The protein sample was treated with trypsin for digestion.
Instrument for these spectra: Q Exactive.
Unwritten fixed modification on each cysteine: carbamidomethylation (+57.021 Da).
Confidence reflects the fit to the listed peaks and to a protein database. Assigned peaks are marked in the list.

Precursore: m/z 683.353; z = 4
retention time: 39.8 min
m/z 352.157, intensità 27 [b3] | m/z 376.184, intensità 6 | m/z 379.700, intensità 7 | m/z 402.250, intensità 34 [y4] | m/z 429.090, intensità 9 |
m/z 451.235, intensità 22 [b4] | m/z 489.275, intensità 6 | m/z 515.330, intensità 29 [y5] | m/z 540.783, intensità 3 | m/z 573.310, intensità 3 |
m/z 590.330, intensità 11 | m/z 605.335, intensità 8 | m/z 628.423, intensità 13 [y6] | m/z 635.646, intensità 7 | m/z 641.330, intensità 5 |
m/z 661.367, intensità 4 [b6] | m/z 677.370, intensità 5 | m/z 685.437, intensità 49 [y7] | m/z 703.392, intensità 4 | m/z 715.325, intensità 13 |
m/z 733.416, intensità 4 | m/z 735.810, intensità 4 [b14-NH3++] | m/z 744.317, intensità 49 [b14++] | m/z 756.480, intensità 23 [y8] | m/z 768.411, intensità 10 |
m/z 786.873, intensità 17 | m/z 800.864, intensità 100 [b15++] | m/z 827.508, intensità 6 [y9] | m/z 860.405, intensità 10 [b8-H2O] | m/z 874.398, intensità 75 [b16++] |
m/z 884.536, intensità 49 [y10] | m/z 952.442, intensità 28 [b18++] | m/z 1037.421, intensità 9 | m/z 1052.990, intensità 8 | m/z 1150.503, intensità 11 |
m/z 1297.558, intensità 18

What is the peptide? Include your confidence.
* VDHVPLGCGHDNEGLFVGAAGLLGLGR (secure, 99%)